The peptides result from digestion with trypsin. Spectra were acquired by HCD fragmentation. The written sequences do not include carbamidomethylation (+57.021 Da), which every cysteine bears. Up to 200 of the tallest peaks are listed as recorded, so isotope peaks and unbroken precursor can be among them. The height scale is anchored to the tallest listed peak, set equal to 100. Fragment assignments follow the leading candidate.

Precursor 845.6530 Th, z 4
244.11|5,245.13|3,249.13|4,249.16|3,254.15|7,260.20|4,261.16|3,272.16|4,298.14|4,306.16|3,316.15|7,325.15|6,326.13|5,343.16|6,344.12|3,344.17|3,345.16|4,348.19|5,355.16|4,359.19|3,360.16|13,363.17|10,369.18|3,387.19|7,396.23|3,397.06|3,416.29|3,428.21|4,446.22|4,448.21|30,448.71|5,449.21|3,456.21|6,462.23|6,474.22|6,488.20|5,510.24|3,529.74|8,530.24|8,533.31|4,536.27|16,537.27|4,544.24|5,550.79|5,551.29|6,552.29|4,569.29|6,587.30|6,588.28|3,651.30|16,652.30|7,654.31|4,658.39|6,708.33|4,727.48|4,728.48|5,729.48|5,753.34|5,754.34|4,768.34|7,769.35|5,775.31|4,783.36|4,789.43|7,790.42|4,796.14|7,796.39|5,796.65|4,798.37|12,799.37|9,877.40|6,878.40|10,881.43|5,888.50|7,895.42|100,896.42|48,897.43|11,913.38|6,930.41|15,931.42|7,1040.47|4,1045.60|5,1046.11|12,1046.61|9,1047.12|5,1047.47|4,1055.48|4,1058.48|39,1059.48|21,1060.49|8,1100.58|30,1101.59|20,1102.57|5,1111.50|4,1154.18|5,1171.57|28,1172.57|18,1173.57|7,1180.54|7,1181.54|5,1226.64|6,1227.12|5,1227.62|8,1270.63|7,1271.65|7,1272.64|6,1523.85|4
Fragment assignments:
261.16 → y2
348.19 → y3
536.27 → y5
651.30 → y6
798.37 → y7
895.42 → y8
448.21 → y8²⁺
1058.48 → y9
529.74 → y9²⁺
1171.57 → y10
1270.63 → y11
272.16 → b3
387.19 → b4
474.22 → b5
587.30 → b6
930.41 → b9
877.40 → y8-H2O
878.40 → y8-NH3
1040.47 → y9-H2O
881.43 → y15-H2O²⁺
254.15 → b3-H2O
369.18 → b4-H2O
456.21 → b5-H2O
569.29 → b6-H2O
913.38 → b9-NH3
1111.50 → b11-NH3
244.11 → internal GW
245.13 → internal PF
298.14 → internal SLD-H2O
316.15 → internal SLD
344.12 → internal NND
345.16 → internal FTN-H2O
360.16 → internal PFD
363.17 → internal FTN
428.21 → internal PTTQ
462.23 → internal TNFV
510.24 → internal FTNF
448.71 → y8²⁺+i
449.21 → y8²⁺+2i
537.27 → y5+i
652.30 → y6+i
799.37 → y7+i
896.42 → y8+i
931.42 → b9+i
1059.48 → y9+i
1172.57 → y10+i
1173.57 → y10+2i
Candidate sequences:
1) ASLDSINNDPTTQGWFTNFVLYPFDSTSNK: probable
Chemical formula: C152H219N37O51 | Calculated monoisotopic mass: 3378.5681 Da | Share of listed intensity explained: 61% | Cleavages seen: 14 of 29 | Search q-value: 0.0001 | Order not shown by the fragments: A1-L3, N7-D9, P10-F19, S26-T27, N29-K30